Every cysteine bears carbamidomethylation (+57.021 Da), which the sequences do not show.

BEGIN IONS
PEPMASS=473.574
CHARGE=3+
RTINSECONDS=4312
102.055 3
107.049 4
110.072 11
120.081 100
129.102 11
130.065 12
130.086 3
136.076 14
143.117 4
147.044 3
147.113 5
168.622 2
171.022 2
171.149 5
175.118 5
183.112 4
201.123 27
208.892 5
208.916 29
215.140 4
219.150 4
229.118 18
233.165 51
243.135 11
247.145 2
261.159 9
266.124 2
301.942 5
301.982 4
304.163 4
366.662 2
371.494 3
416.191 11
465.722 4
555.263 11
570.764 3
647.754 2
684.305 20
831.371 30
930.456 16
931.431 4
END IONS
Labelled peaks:
mz,ion
102.055,immonium E
110.072,immonium H
120.081,immonium F
175.118,y1
201.123,EV-CO internal
215.140,IE-CO internal
219.150,VF-CO internal
229.118,EV internal
233.165,a2
243.135,IE internal
247.145,VF internal
261.159,b2
304.163,y2
416.191,y6^2+
465.722,y7^2+
555.263,y4
684.305,y5
831.371,y6
Ranked matches:
1. FIEVVFENHER (0.99)
Calculated mass: 1417.6990 Da; Share of listed intensity explained: 69%; Bond coverage: 7 of 10; Measured neutral mass: 1417.700 Da; Order not fixed by the main ion series: F1-I2, E3-V4, N8-H9

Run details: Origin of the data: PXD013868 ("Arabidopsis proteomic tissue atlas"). The sample comes from Arabidopsis thaliana. Digest: trypsin. The spectra come from Q Exactive HF, and fragmentation was by HCD.